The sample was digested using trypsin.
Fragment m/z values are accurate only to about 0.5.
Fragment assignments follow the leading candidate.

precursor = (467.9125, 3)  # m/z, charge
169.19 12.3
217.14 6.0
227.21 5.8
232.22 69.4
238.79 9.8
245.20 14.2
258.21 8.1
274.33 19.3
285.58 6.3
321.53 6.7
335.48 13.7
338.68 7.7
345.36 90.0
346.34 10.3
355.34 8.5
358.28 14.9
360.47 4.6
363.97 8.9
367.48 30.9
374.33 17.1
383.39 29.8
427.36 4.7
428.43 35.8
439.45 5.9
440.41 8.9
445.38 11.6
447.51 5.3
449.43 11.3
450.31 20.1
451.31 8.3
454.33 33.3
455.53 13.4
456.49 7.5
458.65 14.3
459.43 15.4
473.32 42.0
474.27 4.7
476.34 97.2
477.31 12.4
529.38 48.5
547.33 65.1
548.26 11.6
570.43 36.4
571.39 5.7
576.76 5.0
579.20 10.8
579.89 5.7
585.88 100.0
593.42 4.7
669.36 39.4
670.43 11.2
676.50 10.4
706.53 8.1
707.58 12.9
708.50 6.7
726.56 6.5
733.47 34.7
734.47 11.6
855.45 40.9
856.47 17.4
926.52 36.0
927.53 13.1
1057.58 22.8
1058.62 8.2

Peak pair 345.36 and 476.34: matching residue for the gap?
The separation is 130.98, consistent with methionine (M) at residue mass 131.04.

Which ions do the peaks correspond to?
* 232.22 = y2
* 345.36 = y3
* 476.34 = y4
* 238.79 = y4++
* 547.33 = y5
* 274.33 = y5++
* 676.50 = y6
* 338.68 = y6++
* 733.47 = y7
* 367.48 = y7++
* 245.20 = b2
* 374.33 = b3
* 473.32 = b4
* 570.43 = b5
* 669.36 = b6
* 335.48 = b6++
* 726.56 = b7
* 363.97 = b7++
* 855.45 = b8
* 428.43 = b8++
* 926.52 = b9
* 1057.58 = b10
* 585.88 = b11++
* 358.28 = y7-H2O++
* 227.21 = b2-H2O
* 217.14 = a2
* 529.38 = b10++ or y5-H2O
* 474.27 = b4 M+1
* 477.31 = y4 M+1
* 548.26 = y5 M+1
* 571.39 = b5 M+1
* 670.43 = b6 M+1
* 734.47 = y7 M+1
* 856.47 = b8 M+1
* 927.53 = b9 M+1
* 1058.62 = b10 M+1

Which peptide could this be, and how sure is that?
LMEVPVGEAMLGR (firm)